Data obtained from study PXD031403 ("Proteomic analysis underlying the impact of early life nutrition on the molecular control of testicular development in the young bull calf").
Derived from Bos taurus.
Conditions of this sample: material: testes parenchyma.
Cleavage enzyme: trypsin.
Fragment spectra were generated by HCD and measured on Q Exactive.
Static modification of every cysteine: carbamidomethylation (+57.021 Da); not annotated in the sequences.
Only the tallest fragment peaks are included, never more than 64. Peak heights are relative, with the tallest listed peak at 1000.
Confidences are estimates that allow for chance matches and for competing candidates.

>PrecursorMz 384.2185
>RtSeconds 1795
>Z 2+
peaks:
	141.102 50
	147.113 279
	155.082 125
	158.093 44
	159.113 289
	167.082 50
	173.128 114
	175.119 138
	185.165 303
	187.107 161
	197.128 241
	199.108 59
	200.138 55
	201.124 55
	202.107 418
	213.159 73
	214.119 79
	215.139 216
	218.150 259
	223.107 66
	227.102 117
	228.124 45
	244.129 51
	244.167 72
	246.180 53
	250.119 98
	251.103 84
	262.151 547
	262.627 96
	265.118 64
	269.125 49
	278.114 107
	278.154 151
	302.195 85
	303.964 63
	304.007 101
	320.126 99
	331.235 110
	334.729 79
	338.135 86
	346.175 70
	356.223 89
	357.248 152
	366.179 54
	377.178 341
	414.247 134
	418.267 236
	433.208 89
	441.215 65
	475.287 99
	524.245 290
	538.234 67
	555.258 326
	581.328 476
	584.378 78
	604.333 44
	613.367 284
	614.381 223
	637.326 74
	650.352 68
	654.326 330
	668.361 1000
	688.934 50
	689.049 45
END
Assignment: VSYSLAK
Reliability: 0.99
Could also be: n/a
Modified residues: none
Elemental formula: C35H58N8O11
Calculated monoisotopic mass: 766.4225 Da
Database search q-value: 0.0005
Organism: Bos taurus
Neutral mass: 766.422 Da
Residues whose order the peaks leave open: none
Fragment assignments:
147.11 y(1)
218.15 y(2)
331.24 y(3)
418.27 y(4)
581.33 y(5)
668.36 y(6)
187.11 b(2)
200.14 y(2)-H2O
201.12 y(2)-NH3
650.35 y(6)-H2O
159.11 a(2)
320.13 SYS-H2O internal
338.14 SYS internal